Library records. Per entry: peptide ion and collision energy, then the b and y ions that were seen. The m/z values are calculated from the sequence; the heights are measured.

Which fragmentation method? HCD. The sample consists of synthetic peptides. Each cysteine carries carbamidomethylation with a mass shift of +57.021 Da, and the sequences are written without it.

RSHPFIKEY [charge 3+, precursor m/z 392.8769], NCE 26
{"mz": 182.081, "int": 0.20} <y1>,
{"mz": 191.103, "int": 0.11} <b3²⁺>,
{"mz": 239.630, "int": 0.02} <b4²⁺>,
{"mz": 244.140, "int": 0.04} <b2>,
{"mz": 311.124, "int": 0.01} <y2>,
{"mz": 313.164, "int": 0.09} <b5²⁺>,
{"mz": 350.189, "int": 0.01} <y5²⁺>,
{"mz": 369.706, "int": 0.06} <b6²⁺>,
{"mz": 381.199, "int": 0.90} <b3>,
{"mz": 398.716, "int": 1.00} <y6²⁺>,
{"mz": 433.753, "int": 0.05} <b7²⁺>,
{"mz": 439.219, "int": 0.09} <y3>,
{"mz": 467.245, "int": 0.01} <y7²⁺>,
{"mz": 478.252, "int": 0.01} <b4>,
{"mz": 498.275, "int": 0.14} <b8²⁺>,
{"mz": 552.303, "int": 0.11} <y4>,
{"mz": 625.320, "int": 0.04} <b5>,
{"mz": 699.371, "int": 0.08} <y5>,
{"mz": 738.405, "int": 0.06} <b6>,
{"mz": 796.424, "int": 0.03} <y6>,
{"mz": 866.500, "int": 0.01} <b7>

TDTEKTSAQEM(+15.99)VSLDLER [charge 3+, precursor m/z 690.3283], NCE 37
{"mz": 175.119, "int": 0.34} <y1>,
{"mz": 217.082, "int": 0.32} <b2>,
{"mz": 304.162, "int": 0.07} <y2>,
{"mz": 318.130, "int": 0.08} <b3>,
{"mz": 417.246, "int": 0.46} <y3>,
{"mz": 447.172, "int": 0.03} <b4>,
{"mz": 532.273, "int": 0.29} <y4>,
{"mz": 575.267, "int": 0.06} <b5>,
{"mz": 645.357, "int": 0.26} <y5>,
{"mz": 676.315, "int": 0.06} <b6>,
{"mz": 732.389, "int": 1.00} <y6>,
{"mz": 763.347, "int": 0.03} <b7>,
{"mz": 831.457, "int": 0.47} <y7>,
{"mz": 834.384, "int": 0.08} <b8>,
{"mz": 962.443, "int": 0.10} <b9>,
{"mz": 978.492, "int": 0.06} <y8>,
{"mz": 1091.485, "int": 0.03} <b10>

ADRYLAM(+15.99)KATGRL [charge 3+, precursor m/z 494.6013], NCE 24
{"mz": 132.102, "int": 0.13} <y1>,
{"mz": 323.206, "int": 0.11} <y6²⁺>,
{"mz": 343.172, "int": 0.06} <b3>,
{"mz": 345.224, "int": 0.07} <y3>,
{"mz": 345.682, "int": 0.08} <b6²⁺>,
{"mz": 396.723, "int": 0.19} <y7²⁺>,
{"mz": 419.200, "int": 0.18} <b7²⁺>,
{"mz": 432.242, "int": 0.12} <y8²⁺>,
{"mz": 446.272, "int": 0.63} <y4>,
{"mz": 483.247, "int": 0.20} <b8²⁺>,
{"mz": 517.309, "int": 1.00} <y5>,
{"mz": 518.766, "int": 0.47} <b9²⁺>,
{"mz": 619.320, "int": 0.20} <b5>,
{"mz": 645.404, "int": 0.36} <y6>,
{"mz": 690.357, "int": 0.37} <b6>,
{"mz": 837.392, "int": 0.41} <b7>

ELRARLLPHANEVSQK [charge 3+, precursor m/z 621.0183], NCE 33
{"mz": 147.113, "int": 0.77} <y1>,
{"mz": 275.171, "int": 0.30} <y2>,
{"mz": 362.203, "int": 0.15} <y3>,
{"mz": 461.272, "int": 0.08} <y4>,
{"mz": 543.830, "int": 0.09} <b9²⁺>,
{"mz": 636.370, "int": 0.16} <b11²⁺>,
{"mz": 700.891, "int": 1.00} <b12²⁺>,
{"mz": 750.426, "int": 0.32} <b13²⁺>,
{"mz": 793.942, "int": 0.27} <b14²⁺>,
{"mz": 857.971, "int": 0.24} <b15²⁺>

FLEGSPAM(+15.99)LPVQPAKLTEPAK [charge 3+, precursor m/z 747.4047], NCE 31
{"mz": 147.113, "int": 0.54} <y1>,
{"mz": 261.160, "int": 0.80} <b2>,
{"mz": 315.203, "int": 0.62} <y3>,
{"mz": 390.202, "int": 0.17} <b3>,
{"mz": 444.245, "int": 0.12} <y4>,
{"mz": 477.785, "int": 0.11} <y9²⁺>,
{"mz": 545.293, "int": 0.18} <y5>,
{"mz": 639.874, "int": 0.40} <y12²⁺>,
{"mz": 696.417, "int": 0.13} <y13²⁺>,
{"mz": 702.346, "int": 0.15} <b7>,
{"mz": 853.979, "int": 1.00} <y16²⁺>,
{"mz": 897.495, "int": 0.24} <y17²⁺>,
{"mz": 926.006, "int": 0.38} <y18²⁺>,
{"mz": 954.562, "int": 0.58} <y9>,
{"mz": 962.465, "int": 0.16} <b9>,
{"mz": 990.527, "int": 0.39} <y19²⁺>,
{"mz": 1278.742, "int": 0.75} <y12>

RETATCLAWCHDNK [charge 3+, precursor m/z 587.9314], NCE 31
{"mz": 147.113, "int": 0.73} <y1>,
{"mz": 261.156, "int": 0.17} <y2>,
{"mz": 430.179, "int": 0.11} <y6²⁺>,
{"mz": 458.236, "int": 0.18} <b4>,
{"mz": 513.242, "int": 0.31} <y4>,
{"mz": 545.261, "int": 0.32} <b9²⁺>,
{"mz": 559.283, "int": 0.16} <b5>,
{"mz": 673.272, "int": 0.53} <y5>,
{"mz": 719.314, "int": 1.00} <b6>,
{"mz": 751.319, "int": 0.30} <b12²⁺>,
{"mz": 832.398, "int": 0.43} <b7>,
{"mz": 859.352, "int": 0.63} <y6>,
{"mz": 903.435, "int": 0.39} <b8>,
{"mz": 1043.473, "int": 0.13} <y8>

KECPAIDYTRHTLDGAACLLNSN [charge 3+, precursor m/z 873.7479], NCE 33
{"mz": 133.061, "int": 0.69} <y1>,
{"mz": 220.093, "int": 1.00} <y2>,
{"mz": 258.145, "int": 0.12} <b2>,
{"mz": 334.136, "int": 0.42} <y3>,
{"mz": 418.175, "int": 0.47} <b3>,
{"mz": 447.220, "int": 0.11} <y4>,
{"mz": 686.327, "int": 0.10} <b11²⁺>,
{"mz": 699.349, "int": 0.18} <b6>,
{"mz": 736.851, "int": 0.11} <b12²⁺>,
{"mz": 771.378, "int": 0.05} <y14²⁺>,
{"mz": 793.393, "int": 0.14} <b13²⁺>,
{"mz": 814.376, "int": 0.21} <b7>,
{"mz": 850.907, "int": 0.61} <b14²⁺>,
{"mz": 879.417, "int": 0.22} <b15²⁺>,
{"mz": 914.936, "int": 0.54} <b16²⁺>,
{"mz": 950.455, "int": 1.00} <b17²⁺>,
{"mz": 977.440, "int": 0.06} <b8>,
{"mz": 1017.489, "int": 0.13} <y18²⁺>,
{"mz": 1030.470, "int": 0.90} <b18²⁺>,
{"mz": 1087.012, "int": 0.55} <b19²⁺>,
{"mz": 1143.554, "int": 0.24} <b20²⁺>,
{"mz": 1200.575, "int": 0.08} <b21²⁺>

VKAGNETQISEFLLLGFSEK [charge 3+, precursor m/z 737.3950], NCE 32
{"mz": 147.113, "int": 0.20} <y1>,
{"mz": 228.171, "int": 0.08} <b2>,
{"mz": 284.142, "int": 0.30} <y5²⁺>,
{"mz": 300.161, "int": 0.05} <b6²⁺>,
{"mz": 363.187, "int": 0.23} <y3>,
{"mz": 471.256, "int": 0.08} <b9²⁺>,
{"mz": 510.256, "int": 0.16} <y4>,
{"mz": 567.277, "int": 1.00} <y5>,
{"mz": 579.293, "int": 0.11} <b11²⁺>,
{"mz": 599.315, "int": 0.10} <b6>,
{"mz": 652.828, "int": 0.12} <b12²⁺>,
{"mz": 680.361, "int": 0.80} <y6>,
{"mz": 700.362, "int": 0.51} <b7>,
{"mz": 709.370, "int": 0.07} <b13²⁺>,
{"mz": 793.445, "int": 0.79} <y7>,
{"mz": 828.421, "int": 0.30} <b8>,
{"mz": 906.529, "int": 0.38} <y8>,
{"mz": 941.505, "int": 0.23} <b9>,
{"mz": 1053.598, "int": 0.23} <y9>,
{"mz": 1157.580, "int": 0.16} <b11>,
{"mz": 1182.641, "int": 0.13} <y10>,
{"mz": 1269.672, "int": 0.18} <y11>,
{"mz": 1304.648, "int": 0.13} <b12>,
{"mz": 1417.732, "int": 0.06} <b13>

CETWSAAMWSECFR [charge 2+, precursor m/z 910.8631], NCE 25
{"mz": 175.119, "int": 0.11} <y1>,
{"mz": 290.081, "int": 0.55} <b2>,
{"mz": 391.128, "int": 0.66} <b3>,
{"mz": 482.218, "int": 0.14} <y3>,
{"mz": 577.208, "int": 0.11} <b4>,
{"mz": 611.261, "int": 0.14} <y4>,
{"mz": 698.293, "int": 0.70} <y5>,
{"mz": 806.314, "int": 0.18} <b7>,
{"mz": 884.372, "int": 1.00} <y6>,
{"mz": 937.354, "int": 0.05} <b8>,
{"mz": 1015.412, "int": 0.81} <y7>,
{"mz": 1086.450, "int": 0.95} <y8>,
{"mz": 1157.487, "int": 0.61} <y9>,
{"mz": 1244.519, "int": 1.00} <y10>,
{"mz": 1430.598, "int": 0.30} <y11>,
{"mz": 1531.646, "int": 0.18} <y12>

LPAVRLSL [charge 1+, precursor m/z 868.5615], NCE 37
{"mz": 211.144, "int": 0.26} <b2>,
{"mz": 219.134, "int": 0.04} <y2>,
{"mz": 282.181, "int": 0.38} <b3>,
{"mz": 381.250, "int": 0.14} <b4>,
{"mz": 488.319, "int": 0.10} <y4>,
{"mz": 537.351, "int": 0.38} <b5>,
{"mz": 587.388, "int": 0.04} <y5>,
{"mz": 650.435, "int": 0.07} <b6>,
{"mz": 737.467, "int": 0.14} <b7>,
{"mz": 755.477, "int": 1.00} <y7>